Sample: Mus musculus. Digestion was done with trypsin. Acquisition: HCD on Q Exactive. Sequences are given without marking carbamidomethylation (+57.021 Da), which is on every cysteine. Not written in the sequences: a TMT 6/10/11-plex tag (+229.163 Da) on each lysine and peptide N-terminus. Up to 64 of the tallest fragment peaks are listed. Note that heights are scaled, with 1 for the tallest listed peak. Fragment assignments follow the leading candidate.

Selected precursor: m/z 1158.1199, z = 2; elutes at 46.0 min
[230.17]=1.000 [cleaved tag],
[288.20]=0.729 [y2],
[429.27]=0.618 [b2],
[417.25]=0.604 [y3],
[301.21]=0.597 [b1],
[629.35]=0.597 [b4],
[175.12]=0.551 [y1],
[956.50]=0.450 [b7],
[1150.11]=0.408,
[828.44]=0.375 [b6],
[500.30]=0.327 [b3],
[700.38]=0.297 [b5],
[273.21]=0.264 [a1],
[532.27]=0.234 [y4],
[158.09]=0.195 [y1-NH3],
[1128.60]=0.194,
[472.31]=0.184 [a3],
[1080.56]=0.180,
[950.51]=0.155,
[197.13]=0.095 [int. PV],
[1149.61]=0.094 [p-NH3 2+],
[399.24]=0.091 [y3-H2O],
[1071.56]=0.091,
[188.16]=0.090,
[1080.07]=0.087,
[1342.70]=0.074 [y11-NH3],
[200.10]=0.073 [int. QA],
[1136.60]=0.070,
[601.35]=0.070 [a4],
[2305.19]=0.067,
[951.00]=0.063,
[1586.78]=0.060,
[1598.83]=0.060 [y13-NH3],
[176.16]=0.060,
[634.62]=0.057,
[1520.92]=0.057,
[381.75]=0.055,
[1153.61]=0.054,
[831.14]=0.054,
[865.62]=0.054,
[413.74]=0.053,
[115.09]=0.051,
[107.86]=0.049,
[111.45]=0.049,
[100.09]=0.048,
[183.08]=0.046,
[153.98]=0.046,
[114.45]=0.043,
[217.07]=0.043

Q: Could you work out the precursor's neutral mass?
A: Neutral mass: 2314.225 Da; formula: (m/z − 1.00728) × 2.

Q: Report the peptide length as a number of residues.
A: Peptide length = 18 residues.

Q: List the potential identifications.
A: AQAEAQQPVFNTLRDELR (prob. 0.99)

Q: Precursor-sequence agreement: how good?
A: Calculated m/z: 1158.1189; error: +0.9 ppm.

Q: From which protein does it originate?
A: Plectin (Plec, Q9QXS1), residues 1282 to 1299.